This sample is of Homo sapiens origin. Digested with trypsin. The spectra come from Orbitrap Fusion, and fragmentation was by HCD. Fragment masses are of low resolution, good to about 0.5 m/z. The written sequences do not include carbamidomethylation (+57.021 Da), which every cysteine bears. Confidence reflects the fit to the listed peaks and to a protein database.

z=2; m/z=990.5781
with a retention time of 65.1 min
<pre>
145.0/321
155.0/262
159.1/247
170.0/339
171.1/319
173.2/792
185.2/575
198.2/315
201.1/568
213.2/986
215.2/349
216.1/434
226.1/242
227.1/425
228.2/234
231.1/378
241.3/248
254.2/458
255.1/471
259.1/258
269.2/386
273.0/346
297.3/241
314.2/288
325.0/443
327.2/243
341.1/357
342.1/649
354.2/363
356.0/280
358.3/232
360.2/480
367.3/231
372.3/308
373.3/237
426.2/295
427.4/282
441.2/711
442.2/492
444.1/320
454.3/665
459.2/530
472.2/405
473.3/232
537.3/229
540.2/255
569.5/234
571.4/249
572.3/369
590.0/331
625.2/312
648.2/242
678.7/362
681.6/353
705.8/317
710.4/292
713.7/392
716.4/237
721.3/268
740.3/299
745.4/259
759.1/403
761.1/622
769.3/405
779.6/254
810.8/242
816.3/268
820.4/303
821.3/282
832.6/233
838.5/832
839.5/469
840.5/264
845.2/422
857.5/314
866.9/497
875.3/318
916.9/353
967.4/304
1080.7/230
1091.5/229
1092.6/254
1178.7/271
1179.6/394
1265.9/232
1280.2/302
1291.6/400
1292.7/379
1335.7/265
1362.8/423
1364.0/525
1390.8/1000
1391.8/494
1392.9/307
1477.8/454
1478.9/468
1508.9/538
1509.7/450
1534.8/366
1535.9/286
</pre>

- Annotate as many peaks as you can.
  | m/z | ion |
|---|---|
| 231.1 | y2+ +VL |
| 1508.9 | y15+ |
| 213.2 | b2+ +VL |
| 314.2 | b3+ +T |
| 472.2 | b5+ +GT |
| 569.5 | b6+ +P |
| 838.5 | b8+ +LR |
| 1091.5 | b11+ +PGV |
| 1178.7 | b12+ +S |
| 1291.6 | b13+ +I |
| 1390.8 | b14+ +V |
| 1477.8 | b15+ +S |
| 1534.8 | b16+ +G |
| 454.3 | b5-H2O+ |
| 820.4 | b8-H2O+ |
| 185.2 | a2+ |
| 839.5 | b8+ M+1 |
| 1292.7 | b13+ M+1 |
| 1391.8 | b14+ M+1 |
| 1478.9 | b15+ M+1 |
| 1535.9 | b16+ M+1 |

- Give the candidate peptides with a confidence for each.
  VLTGTPLRPGVSIVSGNTVL
Posterior probability: 0.99
Other contenders: none

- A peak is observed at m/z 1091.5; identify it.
  m/z 1091.5, ion b11+, the first 11 residues (VLTGTPLRPGV), charge 1+.

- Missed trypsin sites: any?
  No missed cleavages.